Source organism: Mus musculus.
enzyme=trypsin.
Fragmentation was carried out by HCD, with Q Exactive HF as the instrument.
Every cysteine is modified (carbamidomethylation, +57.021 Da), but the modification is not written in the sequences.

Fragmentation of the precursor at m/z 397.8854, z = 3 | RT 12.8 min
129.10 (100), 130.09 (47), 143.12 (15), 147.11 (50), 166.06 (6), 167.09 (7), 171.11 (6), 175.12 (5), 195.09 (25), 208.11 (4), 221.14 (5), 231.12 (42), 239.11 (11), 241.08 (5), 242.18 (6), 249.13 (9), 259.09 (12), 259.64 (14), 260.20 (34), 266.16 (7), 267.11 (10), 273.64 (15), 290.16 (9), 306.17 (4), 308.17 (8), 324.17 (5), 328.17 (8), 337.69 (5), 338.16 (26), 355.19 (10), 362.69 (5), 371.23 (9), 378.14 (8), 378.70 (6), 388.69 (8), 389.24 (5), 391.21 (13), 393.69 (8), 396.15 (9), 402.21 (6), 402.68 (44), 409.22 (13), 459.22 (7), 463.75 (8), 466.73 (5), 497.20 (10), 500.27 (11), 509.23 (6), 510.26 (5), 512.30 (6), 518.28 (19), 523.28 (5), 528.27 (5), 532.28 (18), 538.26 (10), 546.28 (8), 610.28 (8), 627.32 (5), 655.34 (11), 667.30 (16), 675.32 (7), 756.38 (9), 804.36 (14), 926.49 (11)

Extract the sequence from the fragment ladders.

Precursor: m/z 397.8854; charge: 3+; neutral mass: 1190.634 Da.

y ions in order from the C-terminus, measured from water plus a proton (19.018):
y1 147.11: +128.09 = K
y2 260.20: +113.09 = L/I
y3 389.24: +129.04 = E
y4 518.28: +129.04 = E
y5 655.34: +137.06 = H
y6 756.38: +101.04 = T
y8 926.49: +170.11 = a gap that may be A + V, or G + L/I (this step gives no order)
Delta (MH+ - last y): 265.15 = a gap that may be H + K (this step gives no order)

Partial sequence: (265.15 Da)(170.11 Da)THEELK. Mass does not tell L from I, so L stands for either.

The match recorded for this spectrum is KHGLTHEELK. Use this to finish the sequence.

265.15: KH, 265.154 by calculation
170.11: GL, 170.106 by calculation
Whole peptide: calculated 1190.641 Da, measured 1190.634.

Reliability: 0.99
Peak identities: y(1)-H2O at 129.10, y(1)-NH3 at 130.09, y(1) at 147.11, y(2)-H2O at 242.18, b(2)-NH3 at 249.13, y(4) 2+ at 259.64, y(2) at 260.20, b(2) at 266.16, int HGL at 308.17, y(5) 2+ at 328.17, b(6) 2+ at 337.69, y(9) 3+ at 355.19, y(3)-H2O at 371.23, int HEE-H2O at 378.14, y(6) 2+ at 378.70, y(3) at 389.24, int HEE at 396.15, b(7) 2+ at 402.21, int HGLT at 409.22, y(8) 2+ at 463.75, b(8) 2+ at 466.73, int THEE at 497.20, y(4)-H2O at 500.27, int HEEL at 509.23, y(4) at 518.28, b(9) 2+ at 523.28, y(9) 2+ at 532.28, y(5) at 655.34, y(6) at 756.38, y(8) at 926.49